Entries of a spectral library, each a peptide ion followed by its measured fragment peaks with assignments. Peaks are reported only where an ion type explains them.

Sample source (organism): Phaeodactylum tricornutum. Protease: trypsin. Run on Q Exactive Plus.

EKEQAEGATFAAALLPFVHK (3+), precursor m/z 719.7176
212.102 15 GAT-H2O internal
230.114 10 GAT internal
240.133 22 b2-H2O
256.164 15 AAL internal
258.144 13 b2
266.161 21 y2-H2O
284.171 40 y2
320.161 14 ATF internal
344.197 10 PFV internal
383.239 11 y3
481.255 13 PFVH internal
627.360 100 y5
740.452 35 y6
924.568 26 y8
926.417 19 b9-H2O
944.424 18 b9
995.603 23 y9
1066.639 10 y10
Certainty: 99%